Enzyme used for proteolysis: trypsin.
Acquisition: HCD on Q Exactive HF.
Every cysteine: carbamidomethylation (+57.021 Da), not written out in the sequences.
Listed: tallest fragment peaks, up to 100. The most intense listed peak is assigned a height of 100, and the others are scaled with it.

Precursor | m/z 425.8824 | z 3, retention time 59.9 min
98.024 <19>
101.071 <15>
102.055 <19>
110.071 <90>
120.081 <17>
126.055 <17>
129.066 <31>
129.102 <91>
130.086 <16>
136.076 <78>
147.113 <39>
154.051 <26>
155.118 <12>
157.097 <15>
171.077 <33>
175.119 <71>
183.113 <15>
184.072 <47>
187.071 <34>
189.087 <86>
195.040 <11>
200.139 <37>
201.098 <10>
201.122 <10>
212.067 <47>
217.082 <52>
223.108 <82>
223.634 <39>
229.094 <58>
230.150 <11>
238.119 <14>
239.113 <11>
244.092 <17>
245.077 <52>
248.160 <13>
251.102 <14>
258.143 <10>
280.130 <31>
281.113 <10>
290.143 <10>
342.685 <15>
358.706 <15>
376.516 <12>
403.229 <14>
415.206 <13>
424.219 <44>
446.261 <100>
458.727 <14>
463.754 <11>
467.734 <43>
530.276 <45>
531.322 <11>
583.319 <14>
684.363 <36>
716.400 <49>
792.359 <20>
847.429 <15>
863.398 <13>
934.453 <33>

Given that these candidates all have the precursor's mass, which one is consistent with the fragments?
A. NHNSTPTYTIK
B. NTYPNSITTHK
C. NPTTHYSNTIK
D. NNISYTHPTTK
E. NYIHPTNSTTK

Answer: D

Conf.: very high, 99%
Fragment annotation: 110.071 [immonium H], 129.102 [y1-H2O], 130.086 [y1-NH3], 136.076 [immonium Y], 147.113 [y1], 201.098 [a2], 212.067 [b2-NH3], 223.634 [y4 2+], 229.094 [b2], 230.150 [y2-H2O], 248.160 [y2], 342.685 [y6 2+], 424.219 [y7 2+], 446.261 [y4], 458.727 [y8-H2O 2+], 467.734 [y8 2+], 583.319 [y5], 684.363 [y6], 847.429 [y7], 934.453 [y8]